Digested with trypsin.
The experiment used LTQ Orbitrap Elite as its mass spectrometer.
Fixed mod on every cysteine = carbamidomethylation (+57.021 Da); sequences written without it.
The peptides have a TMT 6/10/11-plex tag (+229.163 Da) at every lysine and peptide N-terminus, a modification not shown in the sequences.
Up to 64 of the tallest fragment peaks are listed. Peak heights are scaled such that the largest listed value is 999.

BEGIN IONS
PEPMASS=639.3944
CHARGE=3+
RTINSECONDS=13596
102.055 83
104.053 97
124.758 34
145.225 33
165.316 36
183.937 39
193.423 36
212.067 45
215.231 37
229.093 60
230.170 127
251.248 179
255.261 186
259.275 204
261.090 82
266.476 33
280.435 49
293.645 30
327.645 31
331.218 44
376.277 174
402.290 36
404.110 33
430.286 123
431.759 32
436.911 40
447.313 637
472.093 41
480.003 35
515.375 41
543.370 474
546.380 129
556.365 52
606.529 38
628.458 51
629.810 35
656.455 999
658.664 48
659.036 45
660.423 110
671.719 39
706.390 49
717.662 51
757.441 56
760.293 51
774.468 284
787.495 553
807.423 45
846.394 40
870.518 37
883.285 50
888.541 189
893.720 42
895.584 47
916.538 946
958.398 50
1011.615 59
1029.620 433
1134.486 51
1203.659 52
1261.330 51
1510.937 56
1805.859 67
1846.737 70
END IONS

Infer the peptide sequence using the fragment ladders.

Precursor m/z 639.3944, charge 3+, neutral mass 1915.161 Da.

Starting from water plus a proton (19.018), the y series reads from the C-terminus:
y1 376.277: +357.259 = K(+229.16)
y2 447.313: +71.036 = A
y3 546.380: +99.067 = V
y4 660.423: +114.043 = N
y5 774.468: +114.045 = N
Whole peptide (MH+) minus the last y ion: 1141.70 = an open gap

b fragments, read from the N-terminus, starting with one proton (1.007):
b1 331.218: +330.211 = T with the terminal +229.16
b2 430.286: +99.068 = V
b3 543.370: +113.084 = L/I
b4 656.455: +113.085 = L/I
b5 787.495: +131.040 = M
b6 916.538: +129.043 = E
b7 1029.620: +113.082 = L/I

b 1029.620 plus y 774.468 differs from the neutral mass plus two protons by 113.09 = L/I

Peptide matched to the spectrum: TVLIMELINNVAK, computed mass 1915.158 Da. These steps cannot tell L from I.

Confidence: 99%
Fragment matches:
mz,ion
376.277,y1
447.313,y2
546.380,y3
660.423,y4
774.468,y5
331.218,b1
430.286,b2
543.370,b3
656.455,b4
787.495,b5
916.538,b6
1029.620,b7
757.441,y5-NH3
870.518,y6-NH3
1011.615,b7-H2O
402.290,a2
515.375,a3
628.458,a4
888.541,a6
229.093,internal NN
261.090,internal ME
102.055,immonium E
104.053,immonium M
230.170,cleaved tag